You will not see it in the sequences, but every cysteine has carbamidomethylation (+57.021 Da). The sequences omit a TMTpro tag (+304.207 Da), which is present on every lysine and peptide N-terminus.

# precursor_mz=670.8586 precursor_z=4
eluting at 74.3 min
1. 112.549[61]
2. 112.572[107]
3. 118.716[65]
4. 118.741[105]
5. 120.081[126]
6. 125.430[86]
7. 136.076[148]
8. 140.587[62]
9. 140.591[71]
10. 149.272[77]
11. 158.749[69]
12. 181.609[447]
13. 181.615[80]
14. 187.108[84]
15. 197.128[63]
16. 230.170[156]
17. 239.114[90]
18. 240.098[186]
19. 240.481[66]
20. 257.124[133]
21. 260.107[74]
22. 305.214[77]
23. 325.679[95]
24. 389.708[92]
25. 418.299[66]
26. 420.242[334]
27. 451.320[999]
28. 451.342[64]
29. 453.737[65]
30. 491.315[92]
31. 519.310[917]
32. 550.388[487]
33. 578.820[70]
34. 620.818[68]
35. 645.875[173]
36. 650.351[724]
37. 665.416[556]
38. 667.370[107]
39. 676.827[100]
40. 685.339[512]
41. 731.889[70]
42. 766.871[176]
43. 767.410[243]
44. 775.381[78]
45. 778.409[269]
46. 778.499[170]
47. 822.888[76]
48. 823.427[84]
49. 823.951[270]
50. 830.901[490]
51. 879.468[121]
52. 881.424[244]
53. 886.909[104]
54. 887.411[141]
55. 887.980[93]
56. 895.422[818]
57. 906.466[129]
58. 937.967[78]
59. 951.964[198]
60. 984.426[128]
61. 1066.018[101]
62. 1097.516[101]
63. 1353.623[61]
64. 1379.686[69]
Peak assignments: 136.076 is Imm-Y | 257.124 is int(QQ) | 260.107 is int(MQ) | 305.214 is cleaved tag | 420.242 is b1 | 451.320 is y1 | 491.315 is a2 | 519.310 is b2 | 550.388 is y2 | 650.351 is b3 | 665.416 is y3 | 731.889 is y9(2+) | 767.410 is y10(2+) | 778.409 is b4 | 778.499 is y4 | 823.951 is y11(2+) | 879.468 is y12-NH3(2+) | 887.980 is y12(2+) | 906.466 is b5
Hits:
#1 DVMQQQLAEYQELLDVK, carrying a sodium ion in place of a proton (+21.982 Da) at an undetermined site	90%
Protein: Lamin-B2 (LMNB2, Q03252)
Position in protein: 365-381
Organism: Homo sapiens

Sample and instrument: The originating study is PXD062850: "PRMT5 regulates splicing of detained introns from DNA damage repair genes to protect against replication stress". Sample source (organism): Homo sapiens. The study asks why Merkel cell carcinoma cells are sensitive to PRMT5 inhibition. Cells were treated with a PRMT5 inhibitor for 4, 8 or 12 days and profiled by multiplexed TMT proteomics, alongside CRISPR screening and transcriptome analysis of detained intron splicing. Experimental condition: material: Merkel cell carcinoma cells. Enzyme: trypsin. Instrument: Orbitrap Eclipse (fragmentation by HCD).